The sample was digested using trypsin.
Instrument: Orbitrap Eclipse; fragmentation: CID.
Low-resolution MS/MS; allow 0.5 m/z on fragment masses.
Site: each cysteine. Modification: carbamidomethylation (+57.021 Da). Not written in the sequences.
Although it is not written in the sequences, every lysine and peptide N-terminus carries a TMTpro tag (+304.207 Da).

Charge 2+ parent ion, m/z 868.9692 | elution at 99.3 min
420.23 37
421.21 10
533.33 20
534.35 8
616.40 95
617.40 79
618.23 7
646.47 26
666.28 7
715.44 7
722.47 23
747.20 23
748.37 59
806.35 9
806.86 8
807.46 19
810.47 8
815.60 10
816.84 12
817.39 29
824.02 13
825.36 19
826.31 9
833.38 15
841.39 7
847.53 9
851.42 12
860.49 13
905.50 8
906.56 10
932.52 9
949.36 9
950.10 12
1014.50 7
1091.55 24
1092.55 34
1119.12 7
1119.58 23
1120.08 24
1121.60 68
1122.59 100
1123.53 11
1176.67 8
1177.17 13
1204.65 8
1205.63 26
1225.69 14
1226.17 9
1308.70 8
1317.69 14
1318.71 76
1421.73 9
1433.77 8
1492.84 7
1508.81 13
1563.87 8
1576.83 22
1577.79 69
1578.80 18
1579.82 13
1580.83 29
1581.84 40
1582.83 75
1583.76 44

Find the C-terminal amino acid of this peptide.
Residue: arginine (R).

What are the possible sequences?
DLICVTDWLAAR
Estimated confidence: 0.99

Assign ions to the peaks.
420.23  b1+
421.21  b1+ M+1
533.33  b2+
534.35  b2+ M+1
616.40  y5+
646.47  b3+
806.35  b4+
905.50  b5+
1091.55  y9+
1121.60  b7+
1204.65  y10+
1317.69  y11+

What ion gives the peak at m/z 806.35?
The annotation at m/z 806.35 is b4+, which stands for the first 4 residues (DLIC), charge 1+.

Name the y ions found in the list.
y5, y9, y10 and y11.

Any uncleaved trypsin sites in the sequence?
Zero missed sites.

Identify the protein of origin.
Putrescine ABC transporter putrescine-binding protein PotF (KY5_5823, A0A291QGL0), residues 140 to 151; it is shared, with other genes numbering 1.